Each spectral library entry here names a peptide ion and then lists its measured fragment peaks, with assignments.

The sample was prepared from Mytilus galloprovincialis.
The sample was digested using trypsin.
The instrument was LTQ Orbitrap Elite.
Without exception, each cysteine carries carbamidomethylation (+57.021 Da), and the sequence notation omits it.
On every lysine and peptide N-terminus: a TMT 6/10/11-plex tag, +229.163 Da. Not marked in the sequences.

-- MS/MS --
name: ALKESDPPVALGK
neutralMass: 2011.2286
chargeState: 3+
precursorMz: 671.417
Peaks
110.071 5.74
136.075 4.26
169.134 3.19
175.119 2.97
175.156 2.16
188.160 3.49
195.113 2.26
197.129 1.94
230.170 49.80 cleaved tag
253.241 65.04
255.249 4.66
257.255 81.59
259.275 100.00
268.165 5.21 internal-PVA
273.213 5.03 a(1)
288.204 2.49
294.181 3.03 internal-PPV
301.207 8.00 b(1)
315.259 2.20
337.224 2.62
343.255 3.69
351.311 2.81
365.218 5.91 internal-PPVA
376.275 9.51 y(1)
414.293 2.67 b(2)
433.297 21.92 y(2)
546.381 19.60 y(3)
558.345 3.37
617.418 31.47 y(4)
689.368 2.41 internal-KESD
716.487 11.98 y(5)
726.474 2.06
743.467 3.16
753.466 6.29
771.544 1.96 b(3)
801.505 2.13
802.450 3.36
813.539 32.23 y(6)
873.483 4.46
876.543 2.85
881.433 3.47
892.579 2.07
900.590 3.90 b(4)
909.586 2.64
910.592 81.59 y(7)
927.504 2.65
944.524 7.98
945.524 45.65
947.530 15.37
999.557 2.37
1004.643 3.76
1030.656 3.85
1102.650 48.12 b(6)
1112.640 6.46
1183.662 11.16
1185.639 7.95
1238.700 3.35
1241.700 2.35 y(10)
1535.433 2.65
1542.907 2.41
1664.715 2.59
1697.963 3.30
1729.523 2.11
1756.604 2.19
Posterior probability: 99%

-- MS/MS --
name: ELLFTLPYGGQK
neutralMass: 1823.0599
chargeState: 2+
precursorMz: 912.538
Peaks
110.071 8.42
114.476 8.92
131.996 7.70
162.180 7.45
189.706 8.05
200.726 8.33
230.170 61.96 cleaved tag
242.281 7.18
246.885 7.17
248.181 9.31
253.242 84.86
257.255 66.11
261.269 92.63
262.790 8.20
294.129 7.70
331.218 16.39 a(1)
342.203 7.73
359.213 34.35 b(1)
376.008 10.38
376.276 10.74 y(1)
429.268 8.20
444.304 14.32 a(2)
453.329 8.36
464.091 10.70
472.296 45.04 b(2)
556.068 8.78
557.387 15.15 a(3)
561.359 11.19 y(3)
585.380 33.74 b(3)
593.258 9.50
618.380 18.04 y(4)
723.951 10.49
732.447 45.17 b(4)
802.504 9.94
815.487 22.39 b(5)-H2O
821.504 10.79
833.493 41.97 b(5)
845.605 10.40
852.566 10.41
856.910 9.35
869.168 10.10
878.494 100.00 y(6)
918.578 13.90
973.229 10.24
1081.084 11.82
1108.060 10.47
1112.490 10.91
1164.824 13.44
1165.602 11.67
1239.686 12.24 y(9)
1275.325 12.46
1305.391 13.75
1313.942 10.62
1367.398 14.00
1376.524 17.41
1426.591 12.49
1487.092 13.28
1501.722 13.15
1558.488 16.66
1612.894 14.14
1663.376 17.16
1698.019 14.77
1744.423 14.64
1827.783 14.43
Posterior probability: 99%